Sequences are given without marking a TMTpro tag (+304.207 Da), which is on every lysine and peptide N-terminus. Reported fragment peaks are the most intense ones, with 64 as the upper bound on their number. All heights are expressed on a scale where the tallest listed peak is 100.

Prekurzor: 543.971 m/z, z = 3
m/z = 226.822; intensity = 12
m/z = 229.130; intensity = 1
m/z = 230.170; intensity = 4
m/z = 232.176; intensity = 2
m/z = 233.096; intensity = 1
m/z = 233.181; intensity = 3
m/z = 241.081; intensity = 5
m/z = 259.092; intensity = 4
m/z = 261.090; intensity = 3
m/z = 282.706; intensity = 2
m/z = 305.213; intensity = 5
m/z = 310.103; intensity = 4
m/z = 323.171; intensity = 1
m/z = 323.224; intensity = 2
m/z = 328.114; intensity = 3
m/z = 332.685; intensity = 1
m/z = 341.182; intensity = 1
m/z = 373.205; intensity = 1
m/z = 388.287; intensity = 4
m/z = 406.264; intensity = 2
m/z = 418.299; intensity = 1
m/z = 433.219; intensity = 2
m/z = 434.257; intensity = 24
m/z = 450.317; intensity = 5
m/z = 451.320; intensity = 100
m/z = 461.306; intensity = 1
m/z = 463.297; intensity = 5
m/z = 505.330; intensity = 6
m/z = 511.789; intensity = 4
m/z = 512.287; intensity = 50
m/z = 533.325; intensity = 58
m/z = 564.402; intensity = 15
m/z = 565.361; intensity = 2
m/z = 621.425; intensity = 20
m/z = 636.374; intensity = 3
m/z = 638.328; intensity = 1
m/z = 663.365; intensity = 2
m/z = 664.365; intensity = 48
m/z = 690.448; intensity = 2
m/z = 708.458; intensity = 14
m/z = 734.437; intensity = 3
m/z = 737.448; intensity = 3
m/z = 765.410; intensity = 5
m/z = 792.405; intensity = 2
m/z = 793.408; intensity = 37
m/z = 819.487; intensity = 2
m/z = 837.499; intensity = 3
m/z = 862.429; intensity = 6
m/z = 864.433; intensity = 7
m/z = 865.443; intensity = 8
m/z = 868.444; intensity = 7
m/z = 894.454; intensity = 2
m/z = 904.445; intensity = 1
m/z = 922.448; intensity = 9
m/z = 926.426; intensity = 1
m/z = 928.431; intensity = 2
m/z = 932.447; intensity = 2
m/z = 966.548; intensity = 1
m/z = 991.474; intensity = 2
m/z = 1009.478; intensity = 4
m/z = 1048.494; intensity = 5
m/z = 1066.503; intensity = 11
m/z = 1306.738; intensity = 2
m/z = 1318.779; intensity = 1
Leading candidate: EVMEESGIK
How sure: 99%
PTMs: only the fixed ones; Chemical formula: C58[13C]14H122N12[15N]4O23S; Calculated monoisotopic mass: 1628.8941 Da; Measured neutral mass: 1628.891 Da; Order not fixed by the main ion series: none
Peak annotations:
y1: 451.32
y2: 564.40
y2 2+: 282.71
y3: 621.43
y4: 708.46
y5: 837.50
y6: 966.55
b1: 434.26
b2: 533.33
b3: 664.37
b4: 793.41
b5: 922.45
b6: 1009.48
b7: 1066.50
y4-H2O: 690.45
y5-H2O: 819.49
b5-H2O: 904.45
b6-H2O: 991.47
b7-H2O: 1048.49
a1: 406.26
a2: 505.33
a3: 636.37
a4: 765.41
a5: 894.45
internal ME-CO: 233.10
internal EE-H2O: 241.08
internal EE: 259.09
internal ME: 261.09
cleaved tag: 305.21

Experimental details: Proteins were subjected to digestion with trypsin. Spectra were acquired on Orbitrap Fusion Lumos.